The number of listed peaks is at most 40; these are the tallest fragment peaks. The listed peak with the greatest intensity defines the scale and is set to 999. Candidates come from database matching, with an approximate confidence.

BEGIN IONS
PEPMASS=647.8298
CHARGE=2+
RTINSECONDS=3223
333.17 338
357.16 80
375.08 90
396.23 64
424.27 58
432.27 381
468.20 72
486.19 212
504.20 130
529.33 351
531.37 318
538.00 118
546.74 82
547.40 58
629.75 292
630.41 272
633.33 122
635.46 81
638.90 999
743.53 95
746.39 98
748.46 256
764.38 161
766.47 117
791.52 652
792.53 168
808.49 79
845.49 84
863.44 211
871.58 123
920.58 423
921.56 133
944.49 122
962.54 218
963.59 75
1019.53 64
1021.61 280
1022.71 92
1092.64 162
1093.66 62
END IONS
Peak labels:
m/z 333.17: y3
m/z 432.27: y4
m/z 531.37: y5
m/z 791.52: y7
m/z 396.23: y7++
m/z 920.58: y8
m/z 1021.61: y9
m/z 1092.64: y10
m/z 375.08: b4
m/z 504.20: b5
m/z 764.38: b7
m/z 863.44: b8
m/z 962.54: b9
m/z 1019.53: b10
m/z 538.00: y10-H2O++
m/z 357.16: b4-H2O
m/z 486.19: b5-H2O
m/z 633.33: b6-H2O
m/z 746.39: b7-H2O
m/z 845.49: b8-H2O
m/z 944.49: b9-H2O
m/z 638.90: prec-H2O++
m/z 792.53: y7 iso1
m/z 921.56: y8 iso1
m/z 963.59: b9 iso1
m/z 1022.71: y9 iso1
m/z 1093.66: y10 iso1
Top hit: SDATEFIVVGEK (0.99)
Mods: none
Elemental formula: C57H91N13O21
Theoretical neutral mass: 1293.6452 Da
Error: -0.2 ppm
Share of listed intensity explained: 75%
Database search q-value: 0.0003
Residues whose order the peaks leave open: S1-D2, F6-I7, E11-K12

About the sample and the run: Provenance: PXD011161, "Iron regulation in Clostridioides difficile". Source species: Clostridioides difficile 050-P50-2011. Cells lysed by sonication in urea/thiourea/CHAPS buffer, acetone precipitation, SDS-PAGE with lanes cut into 10 slices, in-gel trypsin digestion; nanoLC (self-packed C18, 80 min acetic acid/acetonitrile gradient) on an Orbitrap Elite. Proteins were cut into peptides with trypsin. Peptides were fragmented with CID and the spectra were recorded on LTQ Orbitrap Elite. The fragment scans are low resolution (about ±0.5 m/z).